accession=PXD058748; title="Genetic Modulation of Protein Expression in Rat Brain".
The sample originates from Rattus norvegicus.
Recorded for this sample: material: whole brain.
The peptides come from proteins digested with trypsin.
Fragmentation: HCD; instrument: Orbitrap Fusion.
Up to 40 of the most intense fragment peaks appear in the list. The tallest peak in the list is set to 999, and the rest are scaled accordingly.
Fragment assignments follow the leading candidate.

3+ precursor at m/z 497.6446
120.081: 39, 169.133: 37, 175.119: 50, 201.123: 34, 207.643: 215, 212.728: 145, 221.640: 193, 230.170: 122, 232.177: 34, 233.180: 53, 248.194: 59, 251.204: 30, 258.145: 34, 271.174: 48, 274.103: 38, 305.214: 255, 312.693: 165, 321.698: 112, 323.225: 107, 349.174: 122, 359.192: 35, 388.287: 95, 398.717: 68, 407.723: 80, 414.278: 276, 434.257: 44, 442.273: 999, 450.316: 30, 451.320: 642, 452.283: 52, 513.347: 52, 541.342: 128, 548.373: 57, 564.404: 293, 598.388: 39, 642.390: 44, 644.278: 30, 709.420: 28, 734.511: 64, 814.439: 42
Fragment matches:
y_1 451.320
y_2 564.404
y_4 734.511
b_1 442.273
b_1²⁺ 221.640
b_2 541.342
b_2²⁺ 271.174
b_3 642.390
b_3²⁺ 321.698
b_5 814.439
b_5²⁺ 407.723
b_3-H2O²⁺ 312.693
b_5-H2O²⁺ 398.717
a_1 414.278
a_2 513.347
internal VT 201.123
internal TDG 274.103
intact tag 305.214
Ranking:
1) (+304.21)-HVTDGLLK(+304.21) 0.99
Elemental formula: C55[13C]14H117N13[15N]4O18 | Calculated mass: 1489.9114 Da | Error: +0.4 ppm | Matched intensity: 71% | Backbone bonds with an ion: 7 of 7 | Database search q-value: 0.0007 | Residues the ladder does not order: none